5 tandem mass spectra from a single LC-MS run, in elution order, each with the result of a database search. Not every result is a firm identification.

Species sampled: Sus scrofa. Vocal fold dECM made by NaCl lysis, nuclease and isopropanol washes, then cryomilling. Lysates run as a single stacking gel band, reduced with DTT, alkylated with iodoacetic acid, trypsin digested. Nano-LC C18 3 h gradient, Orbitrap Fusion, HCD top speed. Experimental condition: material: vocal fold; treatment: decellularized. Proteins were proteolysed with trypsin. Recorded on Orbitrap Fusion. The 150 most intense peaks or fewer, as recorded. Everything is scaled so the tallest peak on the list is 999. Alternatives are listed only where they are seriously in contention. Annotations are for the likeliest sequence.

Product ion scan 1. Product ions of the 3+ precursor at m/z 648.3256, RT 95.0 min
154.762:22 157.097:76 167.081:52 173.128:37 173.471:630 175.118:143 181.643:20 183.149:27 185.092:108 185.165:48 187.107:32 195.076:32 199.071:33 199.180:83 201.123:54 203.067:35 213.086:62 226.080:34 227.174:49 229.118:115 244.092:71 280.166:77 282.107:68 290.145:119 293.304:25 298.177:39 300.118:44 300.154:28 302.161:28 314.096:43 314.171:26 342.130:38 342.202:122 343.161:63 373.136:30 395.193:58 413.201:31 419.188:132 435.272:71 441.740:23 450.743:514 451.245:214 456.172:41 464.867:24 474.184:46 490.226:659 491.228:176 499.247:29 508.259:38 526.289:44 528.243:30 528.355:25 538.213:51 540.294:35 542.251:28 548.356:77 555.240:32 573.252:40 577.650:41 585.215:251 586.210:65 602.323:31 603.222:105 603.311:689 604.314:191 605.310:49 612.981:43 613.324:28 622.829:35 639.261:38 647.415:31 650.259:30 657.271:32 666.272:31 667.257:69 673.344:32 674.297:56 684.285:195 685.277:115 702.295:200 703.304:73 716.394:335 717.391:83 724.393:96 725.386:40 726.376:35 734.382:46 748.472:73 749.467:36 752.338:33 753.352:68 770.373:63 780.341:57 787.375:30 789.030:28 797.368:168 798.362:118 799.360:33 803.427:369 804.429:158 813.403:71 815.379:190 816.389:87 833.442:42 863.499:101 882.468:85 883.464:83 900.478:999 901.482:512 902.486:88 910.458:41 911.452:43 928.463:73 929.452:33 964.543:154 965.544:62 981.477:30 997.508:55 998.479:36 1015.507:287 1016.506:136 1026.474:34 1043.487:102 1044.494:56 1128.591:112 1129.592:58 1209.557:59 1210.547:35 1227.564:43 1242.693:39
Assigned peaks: 175.118 is y1+; 290.145 is y2+; 419.188 is y3+; 490.226 is y4+; 603.311 is y5+; 302.161 is y5++; 716.394 is y6+; 803.427 is y7+; 900.478 is y8+; 450.743 is y8++; 1015.507 is y9+; 508.259 is y9++; 1128.591 is y10+; 605.310 is y16+++; 474.184 is b4+; 603.222 is b5+; 702.295 is b6+; 815.379 is b7+; 928.463 is b8+; 1043.487 is b9+; 1227.564 is b11+; 882.468 is y8-H2O+; 441.740 is y8-H2O++; 998.479 is y9-NH3+; 499.247 is y9-H2O++; 213.086 is b2-H2O+; 342.130 is b3-H2O+; 456.172 is b4-H2O+; 585.215 is b5-H2O+; 684.285 is b6-H2O+; 797.368 is b7-H2O+; 910.458 is b8-H2O+; 1209.557 is b11-H2O+; 674.297 is a6+; 157.097 is internal PS-CO; 167.081 is internal PS-H2O; 173.128 is internal SL-CO; 185.092 is internal PS; 199.180 is internal LL-CO; 201.123 is internal SL; 226.080 is internal EN-H2O; 227.174 is internal LL; 229.118 is internal EV; 244.092 is internal EN; 280.166 is internal PSL-H2O; 282.107 is internal DPS-H2O; 298.177 is internal PSL; 300.118 is internal DPS; 314.171 is internal IAE; 342.202 is internal EVL; 343.161 is internal NEV; 373.136 is internal ENE; 413.201 is internal LDPS; 451.245 is y8++ M+1; 491.228 is y4+ M+1; 604.314 is y5+ M+1; 703.304 is b6+ M+1; 717.391 is y6+ M+1; 804.429 is y7+ M+1; 816.389 is b7+ M+1; 883.464 is y8-H2O+ M+1; 901.482 is y8+ M+1; 902.486 is y8+ M+2; 1016.506 is y9+ M+1; 1044.494 is b9+ M+1; 1129.592 is y10+ M+1
Proposed peptides:
1. ETENEVLLDPSLIAEDR (99%)
Calculated mass: 1941.9531 Da | Precursor mass error: +1.0 ppm | Bond coverage: 14 of 16 | Observed mass: 1941.955 Da

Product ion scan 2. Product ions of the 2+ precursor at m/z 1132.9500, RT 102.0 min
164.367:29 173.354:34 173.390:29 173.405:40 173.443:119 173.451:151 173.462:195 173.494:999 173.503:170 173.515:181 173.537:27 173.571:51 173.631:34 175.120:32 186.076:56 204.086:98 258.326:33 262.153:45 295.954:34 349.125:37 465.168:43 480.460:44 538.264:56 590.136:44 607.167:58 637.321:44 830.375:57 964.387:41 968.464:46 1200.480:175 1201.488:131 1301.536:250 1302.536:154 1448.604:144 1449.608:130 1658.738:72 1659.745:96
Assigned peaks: 175.120 is y1+; 262.153 is y2+; 538.264 is y4+; 637.321 is y5+; 1200.480 is y10+; 1301.536 is y11+; 1448.604 is y12+; 1658.738 is y14+; 607.167 is b5+; 964.387 is b8+; 590.136 is b5-NH3+; 1201.488 is y10+ M+1; 1302.536 is y11+ M+1; 1449.608 is y12+ M+1; 1659.745 is y14+ M+1
Proposed peptides:
1. C[+58.0055]SEDNPLFTGTDC[+58.0055]EVFESR (90%)
Calculated mass: 2263.8885 Da | Precursor mass error: -1.4 ppm | Bond coverage: 8 of 18 | Observed mass: 2263.885 Da

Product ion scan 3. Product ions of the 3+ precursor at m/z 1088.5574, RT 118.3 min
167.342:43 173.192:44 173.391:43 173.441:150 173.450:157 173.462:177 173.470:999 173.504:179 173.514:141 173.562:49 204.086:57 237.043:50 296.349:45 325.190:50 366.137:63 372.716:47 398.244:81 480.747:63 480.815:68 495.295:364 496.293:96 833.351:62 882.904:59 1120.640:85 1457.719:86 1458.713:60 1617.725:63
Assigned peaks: 398.244 is y4+; 495.295 is y5+; 1120.640 is y11+; 1457.719 is b14+; 1458.713 is b14+ M+1
Proposed peptides:
1. SLQYSRPEGPDGGLPEEALFGNLDLLPPPGK (60%)
Observed mass: 3262.650 Da

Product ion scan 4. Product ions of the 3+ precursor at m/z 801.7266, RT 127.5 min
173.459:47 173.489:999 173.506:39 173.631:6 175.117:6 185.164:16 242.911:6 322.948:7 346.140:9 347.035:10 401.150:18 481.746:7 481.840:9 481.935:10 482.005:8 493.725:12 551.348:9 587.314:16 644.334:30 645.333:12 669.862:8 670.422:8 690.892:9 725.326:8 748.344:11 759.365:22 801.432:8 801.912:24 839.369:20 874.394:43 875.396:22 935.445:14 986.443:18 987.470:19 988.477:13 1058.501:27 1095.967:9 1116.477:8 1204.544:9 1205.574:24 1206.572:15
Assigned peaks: 175.117 is y1+; 587.314 is y5+; 644.334 is y6+; 759.365 is y7+; 874.394 is y8+; 987.470 is y9+; 1058.501 is y10+; 1205.574 is y11+; 725.326 is y13-NH3++; 185.164 is a2+; 645.333 is y6+ M+1; 875.396 is y8+ M+1; 988.477 is y9+ M+1; 1206.572 is y11+ M+1
Proposed peptides:
1. LVPGMDPVQNFFAIDDGPSLDR (90%)
Calculated mass: 2402.1576 Da | Precursor mass error: +0.1 ppm | Bond coverage: 8 of 21 | Observed mass: 2402.158 Da

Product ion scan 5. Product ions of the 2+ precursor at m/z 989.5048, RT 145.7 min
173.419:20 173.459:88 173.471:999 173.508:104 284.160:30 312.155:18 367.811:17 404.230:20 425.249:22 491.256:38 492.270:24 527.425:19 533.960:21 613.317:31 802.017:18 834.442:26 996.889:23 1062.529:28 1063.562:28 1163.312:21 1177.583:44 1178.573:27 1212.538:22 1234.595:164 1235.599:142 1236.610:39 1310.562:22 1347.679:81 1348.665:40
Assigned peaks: 404.230 is y3+; 491.256 is y4+; 834.442 is y7+; 1062.529 is y9+; 1177.583 is y10+; 1234.595 is y11+; 1347.679 is y12+; 284.160 is b3-H2O+; 613.317 is b6-H2O+; 1235.599 is y11+ M+1; 1236.610 is y11+ M+2
Proposed peptides:
1. STLESLLGDLDTEISWAK (90%)
Calculated mass: 1976.9943 Da | Precursor mass error: +0.4 ppm | Bond coverage: 7 of 17 | Observed mass: 1976.995 Da